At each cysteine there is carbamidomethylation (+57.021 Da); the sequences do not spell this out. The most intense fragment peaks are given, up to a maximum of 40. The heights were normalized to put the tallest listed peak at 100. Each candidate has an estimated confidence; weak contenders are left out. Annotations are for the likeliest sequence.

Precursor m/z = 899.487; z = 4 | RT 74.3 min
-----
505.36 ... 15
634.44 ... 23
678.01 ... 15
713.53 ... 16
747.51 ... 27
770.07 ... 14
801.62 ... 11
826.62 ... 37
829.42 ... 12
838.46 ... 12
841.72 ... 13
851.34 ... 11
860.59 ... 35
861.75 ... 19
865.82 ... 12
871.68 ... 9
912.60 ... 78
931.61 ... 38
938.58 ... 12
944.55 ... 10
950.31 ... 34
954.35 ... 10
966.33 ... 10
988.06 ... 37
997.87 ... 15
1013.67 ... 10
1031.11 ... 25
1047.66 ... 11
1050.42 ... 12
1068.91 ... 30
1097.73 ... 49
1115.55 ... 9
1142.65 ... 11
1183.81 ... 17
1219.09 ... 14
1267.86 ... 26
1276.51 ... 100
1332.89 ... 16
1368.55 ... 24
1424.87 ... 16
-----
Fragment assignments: 505.36 is y5, 634.44 is y6 +E, 747.51 is y7 +L, 860.59 is y8 +L, 931.61 is y9 +A, 801.62 is y15(2+), 838.46 is b7, 678.01 is b11(2+), 713.53 is b12(2+) +A, 770.07 is b13(2+) +L, 826.62 is b14(2+) +L, 954.35 is b17(2+) +AAI, 997.87 is b18(2+) +S, 1183.81 is b21(2+) +EKD, 1219.09 is b22(2+) +A, 1276.51 is b23(2+) +N, 851.34 is b23(3+), 1332.89 is b24(2+) +I, 1368.55 is b25(2+) +A, 912.60 is b25(3+), 1424.87 is b26(2+) +L, 950.31 is b26(3+), 988.06 is b27(3+) +L, 1031.11 is b28(3+) +E, 1068.91 is b29(3+) +L, 1097.73 is b9 or b30(3+), 861.75 is y8+i
Interpretation: [Gln->pyro-Glu]-QLEEILEMKQEALLAAISEKDANIALLELSASK (confidence 99%)
Elemental formula: C158H268N38O54S | Theoretical neutral mass: 3593.9114 Da | Share of listed intensity explained: 82% | Precursor neutral mass: 3593.919 Da

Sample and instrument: Species in the dataset: Mus musculus and Rattus norvegicus. Sample details: material: brain membrane fraction; genotype: NRX3 knockout; treatment: affinity purification with anti-NRX3; method: Orbitrap Elite, CID top10. Enzymatic digestion was performed using trypsin. Fragmentation | CID. Fragment m/z values are accurate only to about 0.5.